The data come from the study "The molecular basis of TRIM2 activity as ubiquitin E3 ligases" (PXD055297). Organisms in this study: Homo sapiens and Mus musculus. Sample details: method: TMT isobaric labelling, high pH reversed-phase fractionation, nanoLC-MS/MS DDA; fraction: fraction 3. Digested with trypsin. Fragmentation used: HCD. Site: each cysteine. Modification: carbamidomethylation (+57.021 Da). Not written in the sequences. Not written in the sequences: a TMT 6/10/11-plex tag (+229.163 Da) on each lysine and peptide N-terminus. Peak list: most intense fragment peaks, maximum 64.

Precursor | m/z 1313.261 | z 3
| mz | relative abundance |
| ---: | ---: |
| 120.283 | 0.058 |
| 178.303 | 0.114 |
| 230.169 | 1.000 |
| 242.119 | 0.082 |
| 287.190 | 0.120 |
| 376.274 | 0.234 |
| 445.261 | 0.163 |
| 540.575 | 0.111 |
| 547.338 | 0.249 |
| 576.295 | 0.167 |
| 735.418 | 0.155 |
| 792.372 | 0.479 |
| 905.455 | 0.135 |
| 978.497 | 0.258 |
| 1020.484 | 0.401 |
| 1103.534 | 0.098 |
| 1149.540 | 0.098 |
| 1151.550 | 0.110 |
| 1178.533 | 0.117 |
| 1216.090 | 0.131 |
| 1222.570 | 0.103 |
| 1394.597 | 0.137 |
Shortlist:
* GGTMTDLDEQDDESMETTGKDEDENSTGNK with an M+1 precursor, 90%
Modified residues: only the fixed ones | Protein: SWI/SNF complex subunit SMARCC2 (Smarcc2, Q6PDG5) | Taxon: Mus musculus | Observed mass: 3936.761 Da (M+1 peak)
Peaks accounted for: 230.169 [intact tag], 287.190 [b1], 376.274 [y1], 445.261 [b3], 547.338 [y3], 576.295 [b4], 735.418 [y5], 792.372 [b6], 905.455 [b7], 978.497 [y7], 1020.484 [b8], 1222.570 [y9]